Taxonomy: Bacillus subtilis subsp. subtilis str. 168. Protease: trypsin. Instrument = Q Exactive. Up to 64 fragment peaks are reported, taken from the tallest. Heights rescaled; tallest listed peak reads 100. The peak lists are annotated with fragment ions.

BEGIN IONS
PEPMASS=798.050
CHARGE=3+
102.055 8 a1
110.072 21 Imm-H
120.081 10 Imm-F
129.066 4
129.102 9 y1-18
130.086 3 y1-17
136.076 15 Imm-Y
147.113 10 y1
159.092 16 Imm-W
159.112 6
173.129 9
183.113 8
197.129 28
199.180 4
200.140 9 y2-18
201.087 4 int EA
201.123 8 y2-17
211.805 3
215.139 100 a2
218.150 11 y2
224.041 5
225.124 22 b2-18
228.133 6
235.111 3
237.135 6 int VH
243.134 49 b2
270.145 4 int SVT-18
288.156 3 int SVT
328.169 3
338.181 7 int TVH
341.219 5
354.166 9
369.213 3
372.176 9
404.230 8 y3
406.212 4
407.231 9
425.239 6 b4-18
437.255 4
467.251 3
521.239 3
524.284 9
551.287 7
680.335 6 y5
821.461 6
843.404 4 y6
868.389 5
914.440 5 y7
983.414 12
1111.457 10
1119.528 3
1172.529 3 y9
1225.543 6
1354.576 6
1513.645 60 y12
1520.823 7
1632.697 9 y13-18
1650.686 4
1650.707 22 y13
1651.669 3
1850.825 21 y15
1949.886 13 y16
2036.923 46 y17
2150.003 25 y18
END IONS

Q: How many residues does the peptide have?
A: A total of 20 residues.

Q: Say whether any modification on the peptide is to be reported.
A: The answer is no.

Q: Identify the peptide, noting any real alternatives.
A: ELLSVTVHPEDEEAYEFWAK (99%)

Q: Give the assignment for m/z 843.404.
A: m/z 843.404 represents y6, namely the last 6 residues (YEFWAK), charge 1+.

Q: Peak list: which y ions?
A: y1, y2, y3, y5, y6, y7, y9, y12, y13, y15, y16, y17 and y18.

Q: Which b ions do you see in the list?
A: b2.

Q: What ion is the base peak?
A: You are looking at a2 at m/z 215.139, which corresponds to the first 2 residues (EL), charge 1+, minus CO.